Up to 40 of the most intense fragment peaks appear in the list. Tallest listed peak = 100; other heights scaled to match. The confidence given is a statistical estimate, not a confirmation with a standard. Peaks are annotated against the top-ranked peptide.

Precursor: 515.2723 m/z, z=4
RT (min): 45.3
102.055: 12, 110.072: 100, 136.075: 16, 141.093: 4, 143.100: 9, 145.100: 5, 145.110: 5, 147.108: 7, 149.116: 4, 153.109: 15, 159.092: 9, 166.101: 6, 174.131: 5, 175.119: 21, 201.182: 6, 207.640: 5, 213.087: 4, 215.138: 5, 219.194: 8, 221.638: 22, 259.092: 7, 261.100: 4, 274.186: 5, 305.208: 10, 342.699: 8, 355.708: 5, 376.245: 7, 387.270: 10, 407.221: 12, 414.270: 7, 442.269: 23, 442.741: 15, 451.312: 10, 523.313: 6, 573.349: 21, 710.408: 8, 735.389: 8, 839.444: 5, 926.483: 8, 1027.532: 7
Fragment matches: 175.119 -> y1, 274.186 -> y2, 387.270 -> y3, 573.349 -> y4, 710.408 -> y5, 355.708 -> y5++, 839.444 -> y6, 926.483 -> y7, 1027.532 -> y8, 442.269 -> b1, 221.638 -> b1++, 342.699 -> b3++, 407.221 -> b4++, 442.741 -> b5++, 414.270 -> a1, 259.092 -> int. EE, 102.055 -> imm(E), 110.072 -> imm(H), 159.092 -> imm(W)
Peptide matches:
* [iTRAQ8plex]-HLEEAFTSEHWLVR	almost certain, 99%
Mods: an iTRAQ 8-plex tag on the N-terminus
Molecular formula: C87[13C]7H140N25[15N]O26
Error: -1.8 ppm
Cleavages seen: 12 of 13
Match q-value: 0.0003
Stretches of unproven order: L2-E3

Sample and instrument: Digested with trypsin. These spectra were measured on Q Exactive.